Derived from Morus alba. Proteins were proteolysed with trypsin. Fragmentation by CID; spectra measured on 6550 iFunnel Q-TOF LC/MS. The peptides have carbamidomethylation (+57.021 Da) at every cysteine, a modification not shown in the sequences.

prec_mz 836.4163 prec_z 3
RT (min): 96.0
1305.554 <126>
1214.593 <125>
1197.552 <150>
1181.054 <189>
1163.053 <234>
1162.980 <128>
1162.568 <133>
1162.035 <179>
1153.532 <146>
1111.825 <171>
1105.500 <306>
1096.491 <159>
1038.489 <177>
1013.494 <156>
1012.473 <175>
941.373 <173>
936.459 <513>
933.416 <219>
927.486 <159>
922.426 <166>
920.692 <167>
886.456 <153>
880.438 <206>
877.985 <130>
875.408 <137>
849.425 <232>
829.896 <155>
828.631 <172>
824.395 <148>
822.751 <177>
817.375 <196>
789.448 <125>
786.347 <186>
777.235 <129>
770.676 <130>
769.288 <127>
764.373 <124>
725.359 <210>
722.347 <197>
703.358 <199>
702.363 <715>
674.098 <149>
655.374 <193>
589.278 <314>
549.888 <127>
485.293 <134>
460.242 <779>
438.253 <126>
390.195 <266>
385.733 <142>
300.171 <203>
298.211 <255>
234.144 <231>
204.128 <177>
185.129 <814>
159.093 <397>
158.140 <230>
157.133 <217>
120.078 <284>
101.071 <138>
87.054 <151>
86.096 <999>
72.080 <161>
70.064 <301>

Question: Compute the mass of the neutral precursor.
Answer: 2506.227 Da, where the mass equals 3 times (m/z − 1.00728).

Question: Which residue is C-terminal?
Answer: Lysine, symbol K.

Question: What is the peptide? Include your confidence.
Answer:
- LALWYEHLGMLDESFLEPESK: very high

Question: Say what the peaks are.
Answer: [(70.064, "imm. P"), (86.096, "imm. L/I"), (120.078, "imm. F"), (157.133, "a2"), (159.093, "imm. W"), (185.129, "b2"), (234.144, "y2"), (298.211, "b3"), (300.171, "int(LW)"), (460.242, "y4"), (589.278, "y5"), (702.363, "y6"), (829.896, "b14(2+)"), (849.425, "y7"), (922.426, "y16-NH3(2+)"), (936.459, "y8"), (1012.473, "y17(2+)"), (1096.491, "y18-H2O(2+)"), (1105.500, "y18(2+)"), (1153.532, "y19-NH3(2+)"), (1162.035, "y19(2+)"), (1181.054, "b20(2+)"), (1197.552, "y20(2+)"), (1214.593, "b10")]

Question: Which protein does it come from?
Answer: Phospholipase D (L484_025784, W9R3T9, Morus notabilis), residues 715 to 735.

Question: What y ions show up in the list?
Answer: y2, y4, y5, y6, y7, y8, y17, y18, y19 and y20.

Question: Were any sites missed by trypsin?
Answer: The peptide contains none.